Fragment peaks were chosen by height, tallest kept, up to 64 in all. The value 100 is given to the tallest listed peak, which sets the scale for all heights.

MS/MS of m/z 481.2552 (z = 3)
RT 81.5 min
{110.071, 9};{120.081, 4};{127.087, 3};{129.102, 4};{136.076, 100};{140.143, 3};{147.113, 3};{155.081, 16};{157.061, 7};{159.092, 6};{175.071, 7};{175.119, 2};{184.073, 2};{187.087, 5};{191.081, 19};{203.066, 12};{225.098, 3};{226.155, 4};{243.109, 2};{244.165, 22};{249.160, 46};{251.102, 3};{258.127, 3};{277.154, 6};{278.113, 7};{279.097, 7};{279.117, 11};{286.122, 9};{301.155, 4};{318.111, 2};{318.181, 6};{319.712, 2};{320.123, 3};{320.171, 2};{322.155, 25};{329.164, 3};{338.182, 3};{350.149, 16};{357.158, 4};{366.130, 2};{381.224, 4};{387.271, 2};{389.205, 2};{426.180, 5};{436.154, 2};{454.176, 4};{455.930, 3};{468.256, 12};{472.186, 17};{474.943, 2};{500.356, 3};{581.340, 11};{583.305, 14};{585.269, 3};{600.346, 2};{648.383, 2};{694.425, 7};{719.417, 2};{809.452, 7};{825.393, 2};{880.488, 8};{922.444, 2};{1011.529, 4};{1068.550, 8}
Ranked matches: {"YLPGMADILSHPK": "high, 99%"}
Modifications: none | Molecular formula: C66H104N16O18S | Monoisotopic mass: 1440.7435 Da | Source protein: Spermidine synthase (A0A0F7SNB1) | Observed mass: 1440.744 Da | Stretches of unproven order: Y1-L2
Assignments: Imm-H at 110.071 | int. PG-CO at 127.087 | y1-H2O at 129.102 | Imm-Y at 136.076 | y1 at 147.113 | int. PG at 155.081 | int. SH at 225.098 | y2-H2O at 226.155 | y2 at 244.165 | a2 at 249.160 | b2 at 277.154 | int. PGM at 286.122 | int. MAD at 318.111 | int. LSH-H2O at 320.171 | int. LSH at 338.182 | int. PGMA at 357.158 | y3 at 381.224 | y11+++ at 389.205 | y4 at 468.256 | int. PGMAD at 472.186 | y5 at 581.340 | y11++ at 583.305 | int. PGMADI at 585.269 | y6 at 694.425 | y7 at 809.452 | y8 at 880.488 | y9 at 1011.529 | y10 at 1068.550

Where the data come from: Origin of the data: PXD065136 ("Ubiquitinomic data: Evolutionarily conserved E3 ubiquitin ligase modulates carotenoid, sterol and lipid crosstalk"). The sample comes from Phaffia rhodozyma. Experimental condition: strain: CBS 6938; genotype: wild type; material: cells; time: 12 h culture; extract: K-ε-GG ubiquitin remnant peptide enrichment. The digestion used trypsin. The mass spectrometer used was Q Exactive HF-X, with HCD as the fragmentation method.